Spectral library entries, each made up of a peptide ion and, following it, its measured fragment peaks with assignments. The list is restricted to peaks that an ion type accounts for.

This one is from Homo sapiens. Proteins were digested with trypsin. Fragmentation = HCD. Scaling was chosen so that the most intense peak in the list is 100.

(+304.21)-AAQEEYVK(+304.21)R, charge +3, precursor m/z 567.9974
136.075: 49 "imm. Y"
158.092: 26 "y1-17"
175.119: 100 "y1"
305.213: 62 "tag ion"
348.256: 14 "a1"
376.251: 24 "b1"
435.280: 19 "y4^2"
447.288: 24 "b2"
499.800: 16 "y5^2"
575.346: 27 "b3"
590.393: 19 "y2-17"
704.387: 23 "b4"
833.432: 33 "b5"
996.494: 11 "b6"
1326.730: 17 "y8"
How sure: 99%

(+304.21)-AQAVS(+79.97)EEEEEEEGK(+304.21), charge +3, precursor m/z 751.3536
226.163: 4 "y1^2"
231.097: 14 "EE-28 internal"
241.081: 45 "EE-18 internal"
254.674: 5 "y2^2"
259.092: 34 "EE internal"
305.213: 7 "tag ion"
348.256: 4 "a1"
370.124: 14 "EEE-18 internal"
376.250: 23 "b1"
388.134: 12 "EEE internal"
451.318: 25 "y1"
476.314: 5 "a2"
504.309: 51 "b2"
508.340: 100 "y2"
547.350: 8 "a3"
558.319: 3 "b3-17"
575.345: 66 "b3"
619.371: 10 "y3-18"
637.382: 54 "y3"
646.419: 6 "a4"
674.414: 36 "b4"
743.435: 15 "b5-98"
748.414: 8 "y4-18"
766.424: 30 "y4"
872.477: 26 "b6-98"
877.455: 5 "y5-18"
895.467: 16 "y5"
1001.519: 28 "b7-98"
1006.498: 4 "y6-18"
1024.508: 7 "y6"
1099.496: 7 "b7"
1130.562: 18 "b8-98"
1228.540: 5 "b8"
1259.603: 10 "b9-98"
1388.645: 4 "b10-98"
How sure: 99%